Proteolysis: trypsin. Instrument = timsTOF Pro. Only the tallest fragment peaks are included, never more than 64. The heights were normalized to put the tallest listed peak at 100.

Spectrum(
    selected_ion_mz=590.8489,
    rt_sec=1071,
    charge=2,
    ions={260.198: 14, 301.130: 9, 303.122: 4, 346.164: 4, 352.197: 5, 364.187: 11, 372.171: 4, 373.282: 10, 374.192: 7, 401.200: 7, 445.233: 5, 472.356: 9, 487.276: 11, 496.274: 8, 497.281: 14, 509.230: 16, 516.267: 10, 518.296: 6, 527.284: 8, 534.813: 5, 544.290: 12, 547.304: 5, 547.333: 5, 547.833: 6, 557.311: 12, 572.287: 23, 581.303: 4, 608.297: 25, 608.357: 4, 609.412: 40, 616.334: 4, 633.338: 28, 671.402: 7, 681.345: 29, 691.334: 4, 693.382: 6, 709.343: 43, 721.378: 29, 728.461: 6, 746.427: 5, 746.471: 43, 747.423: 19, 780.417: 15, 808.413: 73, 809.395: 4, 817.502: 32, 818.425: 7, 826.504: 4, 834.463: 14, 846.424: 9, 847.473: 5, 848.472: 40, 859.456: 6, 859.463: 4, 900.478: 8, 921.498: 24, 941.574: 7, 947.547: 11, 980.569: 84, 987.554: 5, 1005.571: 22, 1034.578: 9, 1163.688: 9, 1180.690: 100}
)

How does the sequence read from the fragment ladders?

The precursor ion (m/z 590.8489, charge 2+) has a neutral mass of 1179.683 Da.

The y-ion series, read from the C-terminus, with a start of 19.018 (water plus a proton):
y2 260.198: +241.180 = maybe K + L/I; order not shown
y3 373.282: +113.084 = L/I
y4 472.356: +99.074 = V
y5 609.412: +137.056 = H
y6 746.471: +137.059 = H
y7 817.502: +71.031 = A
y8 980.569: +163.067 = Y
MH+ minus the last y ion: 200.12 = maybe L/I + S, or T + V; order not shown

The b ions, taken from the N-terminus, build up from a proton (1.007):
b ion 364.187: +363.180 = unidentified residues
b ion 572.287: +208.100 = maybe A + H; order not shown
b ion 709.343: +137.056 = H
b ion 808.413: +99.070 = V
b ion 921.498: +113.085 = L/I
b ion 1034.578: +113.080 = L/I
Between the last b ion and the whole peptide (MH+ - H2O): 128.10 = K

Together the steps give {200.12}YAHHVLLK, with each open stretch written as its mass. L = Leu or Ile.

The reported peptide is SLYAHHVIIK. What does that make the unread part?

200.12: SL, 200.116 by calculation
Its calculated mass is 1179.676 Da, and the precursor gives 1179.683.

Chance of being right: 99%
Fragment annotation: y2 = 260.20, y3 = 373.28, y4 = 472.36, y5 = 609.41, y6 = 746.47, y7 = 817.50, y8 = 980.57, y9^2 = 547.33, b3 = 364.19, b5 = 572.29, b6 = 709.34, b7 = 808.41, b8 = 921.50, b9 = 1034.58, b6-H2O = 691.33, a5 = 544.29, a6 = 681.35, a7 = 780.42, precursor = 1180.69, internal-AHH = 346.16, internal-HHV = 374.19, internal-AHHV = 445.23, internal-HHVI = 487.28, internal-YAHH = 509.23, y9^2 M+1 = 547.83